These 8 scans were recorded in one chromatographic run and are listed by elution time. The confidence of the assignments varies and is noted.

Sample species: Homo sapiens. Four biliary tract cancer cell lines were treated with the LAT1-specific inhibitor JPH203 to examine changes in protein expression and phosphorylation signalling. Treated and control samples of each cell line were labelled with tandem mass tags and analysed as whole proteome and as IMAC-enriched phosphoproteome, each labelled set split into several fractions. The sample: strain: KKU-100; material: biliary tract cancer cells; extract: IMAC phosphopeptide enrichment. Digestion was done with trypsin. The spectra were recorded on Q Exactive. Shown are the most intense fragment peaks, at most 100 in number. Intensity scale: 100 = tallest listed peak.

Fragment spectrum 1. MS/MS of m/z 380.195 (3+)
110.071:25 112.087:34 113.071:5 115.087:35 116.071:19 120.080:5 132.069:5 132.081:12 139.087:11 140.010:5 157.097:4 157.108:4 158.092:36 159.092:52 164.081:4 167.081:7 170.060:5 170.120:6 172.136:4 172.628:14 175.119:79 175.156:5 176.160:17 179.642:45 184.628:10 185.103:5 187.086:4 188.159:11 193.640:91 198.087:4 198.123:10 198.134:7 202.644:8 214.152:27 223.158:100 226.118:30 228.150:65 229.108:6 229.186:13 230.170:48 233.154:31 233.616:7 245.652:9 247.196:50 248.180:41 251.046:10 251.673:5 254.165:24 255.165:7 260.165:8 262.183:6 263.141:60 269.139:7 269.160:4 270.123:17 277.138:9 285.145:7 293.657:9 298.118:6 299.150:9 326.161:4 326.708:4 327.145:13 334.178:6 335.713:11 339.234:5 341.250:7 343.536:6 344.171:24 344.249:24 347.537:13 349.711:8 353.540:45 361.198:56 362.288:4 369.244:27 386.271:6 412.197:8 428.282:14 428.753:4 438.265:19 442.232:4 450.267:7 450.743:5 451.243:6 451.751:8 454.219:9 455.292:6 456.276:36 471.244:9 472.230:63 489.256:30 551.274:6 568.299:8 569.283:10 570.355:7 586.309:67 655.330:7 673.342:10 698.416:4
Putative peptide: unidentified

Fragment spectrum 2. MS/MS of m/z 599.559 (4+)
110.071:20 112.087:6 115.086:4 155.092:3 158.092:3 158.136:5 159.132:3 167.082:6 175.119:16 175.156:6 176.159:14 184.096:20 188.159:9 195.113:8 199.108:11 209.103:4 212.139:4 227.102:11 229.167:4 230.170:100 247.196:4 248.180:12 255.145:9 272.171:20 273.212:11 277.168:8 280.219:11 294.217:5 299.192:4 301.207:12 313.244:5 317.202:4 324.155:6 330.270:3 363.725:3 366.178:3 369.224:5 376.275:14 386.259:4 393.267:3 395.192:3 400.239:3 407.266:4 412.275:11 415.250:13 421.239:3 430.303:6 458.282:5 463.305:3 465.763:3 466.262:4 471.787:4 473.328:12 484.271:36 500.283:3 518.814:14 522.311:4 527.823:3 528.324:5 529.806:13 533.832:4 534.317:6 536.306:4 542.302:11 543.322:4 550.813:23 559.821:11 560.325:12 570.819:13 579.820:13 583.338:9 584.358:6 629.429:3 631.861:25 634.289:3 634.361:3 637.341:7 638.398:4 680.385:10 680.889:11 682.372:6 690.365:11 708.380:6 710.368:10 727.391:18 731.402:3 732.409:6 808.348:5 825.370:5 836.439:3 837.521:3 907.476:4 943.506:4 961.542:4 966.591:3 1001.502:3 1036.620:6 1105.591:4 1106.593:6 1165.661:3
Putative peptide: no peptide assigned

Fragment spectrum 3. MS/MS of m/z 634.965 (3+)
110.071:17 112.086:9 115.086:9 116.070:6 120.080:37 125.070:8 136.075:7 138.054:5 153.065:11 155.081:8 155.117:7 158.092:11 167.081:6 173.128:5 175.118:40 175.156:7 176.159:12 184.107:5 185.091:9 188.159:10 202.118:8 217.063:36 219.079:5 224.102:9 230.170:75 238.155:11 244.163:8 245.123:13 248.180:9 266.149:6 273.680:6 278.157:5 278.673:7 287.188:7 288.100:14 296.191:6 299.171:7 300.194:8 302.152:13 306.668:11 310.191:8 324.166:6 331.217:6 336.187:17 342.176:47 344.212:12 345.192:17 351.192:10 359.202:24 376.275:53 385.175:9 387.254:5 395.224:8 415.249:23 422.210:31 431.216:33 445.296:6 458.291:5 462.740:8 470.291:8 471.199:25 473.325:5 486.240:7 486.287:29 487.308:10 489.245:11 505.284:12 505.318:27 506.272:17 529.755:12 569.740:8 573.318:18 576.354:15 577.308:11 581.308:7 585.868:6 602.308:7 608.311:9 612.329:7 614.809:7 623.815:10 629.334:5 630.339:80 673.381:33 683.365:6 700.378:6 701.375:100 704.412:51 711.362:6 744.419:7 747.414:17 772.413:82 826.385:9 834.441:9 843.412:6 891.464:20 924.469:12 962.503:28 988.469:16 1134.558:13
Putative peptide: unassigned

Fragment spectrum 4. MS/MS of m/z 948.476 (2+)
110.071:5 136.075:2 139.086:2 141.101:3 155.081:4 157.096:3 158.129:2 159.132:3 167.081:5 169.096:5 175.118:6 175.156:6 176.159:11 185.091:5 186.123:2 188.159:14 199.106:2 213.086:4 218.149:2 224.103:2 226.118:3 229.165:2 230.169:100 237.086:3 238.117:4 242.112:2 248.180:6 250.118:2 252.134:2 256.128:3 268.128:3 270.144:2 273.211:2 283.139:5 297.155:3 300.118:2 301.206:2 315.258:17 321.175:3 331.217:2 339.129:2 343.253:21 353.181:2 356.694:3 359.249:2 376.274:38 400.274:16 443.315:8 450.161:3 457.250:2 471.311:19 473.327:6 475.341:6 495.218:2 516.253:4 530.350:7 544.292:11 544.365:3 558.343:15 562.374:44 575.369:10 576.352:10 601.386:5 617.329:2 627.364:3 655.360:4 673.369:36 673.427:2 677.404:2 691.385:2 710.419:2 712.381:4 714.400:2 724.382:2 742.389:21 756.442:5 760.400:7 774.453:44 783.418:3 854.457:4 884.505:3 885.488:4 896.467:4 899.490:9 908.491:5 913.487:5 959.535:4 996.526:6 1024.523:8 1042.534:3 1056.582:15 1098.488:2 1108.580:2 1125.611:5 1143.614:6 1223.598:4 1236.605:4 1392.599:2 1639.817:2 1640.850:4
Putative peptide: no confident match

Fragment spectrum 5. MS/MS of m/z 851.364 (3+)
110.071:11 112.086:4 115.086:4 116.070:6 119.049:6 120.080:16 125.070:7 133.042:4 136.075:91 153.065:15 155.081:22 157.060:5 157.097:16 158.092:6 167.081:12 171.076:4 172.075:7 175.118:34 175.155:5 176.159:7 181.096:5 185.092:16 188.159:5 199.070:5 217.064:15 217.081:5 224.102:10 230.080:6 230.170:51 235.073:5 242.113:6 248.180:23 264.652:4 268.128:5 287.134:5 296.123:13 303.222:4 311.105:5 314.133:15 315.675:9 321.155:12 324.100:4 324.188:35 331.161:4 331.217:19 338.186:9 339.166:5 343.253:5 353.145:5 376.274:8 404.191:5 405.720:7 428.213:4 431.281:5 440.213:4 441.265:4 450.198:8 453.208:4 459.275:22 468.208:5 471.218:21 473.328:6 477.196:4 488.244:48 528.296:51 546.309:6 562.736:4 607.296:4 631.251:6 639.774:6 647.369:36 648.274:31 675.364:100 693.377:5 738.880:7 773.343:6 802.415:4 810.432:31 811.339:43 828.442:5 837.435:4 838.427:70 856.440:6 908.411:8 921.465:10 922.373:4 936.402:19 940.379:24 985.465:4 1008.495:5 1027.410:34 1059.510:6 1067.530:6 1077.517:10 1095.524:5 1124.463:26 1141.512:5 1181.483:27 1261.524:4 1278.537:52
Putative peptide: unassigned

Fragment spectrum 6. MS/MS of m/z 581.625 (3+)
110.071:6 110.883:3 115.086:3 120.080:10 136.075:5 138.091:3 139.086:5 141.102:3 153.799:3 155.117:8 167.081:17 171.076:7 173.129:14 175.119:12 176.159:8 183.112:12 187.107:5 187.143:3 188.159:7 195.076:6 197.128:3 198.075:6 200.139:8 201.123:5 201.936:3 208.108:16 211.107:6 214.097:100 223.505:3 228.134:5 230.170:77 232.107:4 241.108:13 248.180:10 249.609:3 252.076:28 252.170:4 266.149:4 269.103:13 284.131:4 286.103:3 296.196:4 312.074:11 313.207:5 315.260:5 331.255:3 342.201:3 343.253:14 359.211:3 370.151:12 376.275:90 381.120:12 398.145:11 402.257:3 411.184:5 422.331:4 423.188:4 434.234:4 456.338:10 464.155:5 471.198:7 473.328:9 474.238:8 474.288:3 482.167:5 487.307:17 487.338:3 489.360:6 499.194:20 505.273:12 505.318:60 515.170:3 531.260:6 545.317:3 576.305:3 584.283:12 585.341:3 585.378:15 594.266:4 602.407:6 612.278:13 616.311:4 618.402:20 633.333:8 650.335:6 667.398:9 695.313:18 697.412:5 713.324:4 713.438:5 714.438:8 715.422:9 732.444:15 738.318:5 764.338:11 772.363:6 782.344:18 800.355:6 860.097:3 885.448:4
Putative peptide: unknown

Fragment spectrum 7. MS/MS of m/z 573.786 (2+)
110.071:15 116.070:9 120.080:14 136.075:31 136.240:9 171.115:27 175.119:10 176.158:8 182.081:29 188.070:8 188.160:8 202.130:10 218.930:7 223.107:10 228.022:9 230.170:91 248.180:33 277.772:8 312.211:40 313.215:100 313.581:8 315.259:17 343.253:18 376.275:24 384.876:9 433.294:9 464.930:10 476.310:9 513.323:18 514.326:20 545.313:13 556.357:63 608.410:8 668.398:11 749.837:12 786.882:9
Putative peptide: no confident match

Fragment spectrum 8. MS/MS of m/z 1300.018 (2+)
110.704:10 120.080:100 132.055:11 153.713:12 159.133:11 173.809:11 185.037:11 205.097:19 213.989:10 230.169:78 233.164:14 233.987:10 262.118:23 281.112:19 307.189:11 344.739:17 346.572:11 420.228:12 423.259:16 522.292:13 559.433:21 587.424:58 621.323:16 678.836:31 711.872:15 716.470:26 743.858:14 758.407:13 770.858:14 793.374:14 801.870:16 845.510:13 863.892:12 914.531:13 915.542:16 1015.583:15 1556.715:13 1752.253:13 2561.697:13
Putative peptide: unknown